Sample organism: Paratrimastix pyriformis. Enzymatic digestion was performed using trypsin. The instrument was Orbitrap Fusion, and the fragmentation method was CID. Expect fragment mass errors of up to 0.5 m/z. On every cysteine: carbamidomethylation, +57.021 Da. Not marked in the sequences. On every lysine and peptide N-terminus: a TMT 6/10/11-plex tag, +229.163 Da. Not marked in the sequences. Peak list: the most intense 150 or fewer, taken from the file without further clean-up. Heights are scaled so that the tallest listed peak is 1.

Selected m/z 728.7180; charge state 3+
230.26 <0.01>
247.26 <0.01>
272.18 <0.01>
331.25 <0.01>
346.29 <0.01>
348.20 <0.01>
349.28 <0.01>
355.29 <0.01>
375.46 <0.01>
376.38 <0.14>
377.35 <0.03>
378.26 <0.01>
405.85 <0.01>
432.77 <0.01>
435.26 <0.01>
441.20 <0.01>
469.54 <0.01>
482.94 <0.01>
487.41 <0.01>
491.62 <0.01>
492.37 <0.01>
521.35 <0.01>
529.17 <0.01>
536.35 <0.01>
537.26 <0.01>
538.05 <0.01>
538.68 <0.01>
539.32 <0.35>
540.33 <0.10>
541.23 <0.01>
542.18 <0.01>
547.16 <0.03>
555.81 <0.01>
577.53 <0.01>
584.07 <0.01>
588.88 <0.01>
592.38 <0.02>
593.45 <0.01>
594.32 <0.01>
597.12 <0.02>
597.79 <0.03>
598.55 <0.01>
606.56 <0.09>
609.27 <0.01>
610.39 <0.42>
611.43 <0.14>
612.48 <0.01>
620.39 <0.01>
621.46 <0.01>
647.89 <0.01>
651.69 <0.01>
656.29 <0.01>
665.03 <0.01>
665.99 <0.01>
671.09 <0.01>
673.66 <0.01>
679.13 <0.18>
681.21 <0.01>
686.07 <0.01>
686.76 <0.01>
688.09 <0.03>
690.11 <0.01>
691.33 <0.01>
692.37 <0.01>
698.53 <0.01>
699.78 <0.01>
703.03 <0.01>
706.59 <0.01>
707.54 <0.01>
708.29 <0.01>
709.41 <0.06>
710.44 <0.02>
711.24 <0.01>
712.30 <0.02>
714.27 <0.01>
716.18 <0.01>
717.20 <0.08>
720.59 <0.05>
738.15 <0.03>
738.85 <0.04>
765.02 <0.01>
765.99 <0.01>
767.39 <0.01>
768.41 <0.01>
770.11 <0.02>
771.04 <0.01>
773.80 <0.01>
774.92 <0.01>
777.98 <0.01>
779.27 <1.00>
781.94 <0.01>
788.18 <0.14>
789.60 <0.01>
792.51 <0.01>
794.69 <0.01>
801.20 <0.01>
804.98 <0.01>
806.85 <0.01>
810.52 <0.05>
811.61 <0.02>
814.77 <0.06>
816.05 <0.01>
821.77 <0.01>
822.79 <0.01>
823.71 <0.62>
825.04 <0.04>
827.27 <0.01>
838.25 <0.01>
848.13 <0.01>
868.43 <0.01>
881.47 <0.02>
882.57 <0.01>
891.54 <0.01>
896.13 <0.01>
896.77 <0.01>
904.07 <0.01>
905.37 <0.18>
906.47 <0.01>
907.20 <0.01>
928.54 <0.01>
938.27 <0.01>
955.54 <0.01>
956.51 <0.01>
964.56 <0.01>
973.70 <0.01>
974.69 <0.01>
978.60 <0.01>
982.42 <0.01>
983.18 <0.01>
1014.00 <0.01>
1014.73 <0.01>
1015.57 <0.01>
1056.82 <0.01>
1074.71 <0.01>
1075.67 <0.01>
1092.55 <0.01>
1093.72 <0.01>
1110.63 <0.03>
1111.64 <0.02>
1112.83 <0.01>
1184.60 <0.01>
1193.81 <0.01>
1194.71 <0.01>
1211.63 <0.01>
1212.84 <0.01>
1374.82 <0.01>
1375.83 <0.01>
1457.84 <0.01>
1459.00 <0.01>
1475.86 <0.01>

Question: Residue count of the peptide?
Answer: Residues: 14.

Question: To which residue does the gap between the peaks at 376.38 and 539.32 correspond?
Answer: Gap of 162.94 observed, consistent with residue mass 163.06 for tyrosine (Y).

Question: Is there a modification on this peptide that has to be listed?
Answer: No, none.

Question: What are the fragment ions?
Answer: 376.38 [y(1)+ +K], 539.32 [y(2)+ +Y], 610.39 [y(3)+ +A], 810.52 [y(5)+ +TV], 1110.63 [b(7)+], 606.56 [b(8)++ +T], 688.09 [b(9)++ +Y], 738.85 [b(10)++ +T], 788.18 [b(11)++ +V], 823.71 [b(12)++ +A], 905.37 [b(13)++ +Y], 679.13 [b(9)-H2O++], 779.27 [b(11)-H2O++], 540.33 [y(2)+ M+1], 611.43 [y(3)+ M+1], 811.61 [y(5)+ M+1], 1111.64 [b(7)+ M+1]

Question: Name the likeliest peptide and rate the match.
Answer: FDQFNTQTYTVAYK - 0.99

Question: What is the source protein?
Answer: Uncharacterized protein (PAPYR_5081, A0ABQ8UQP4), residues 9 to 22.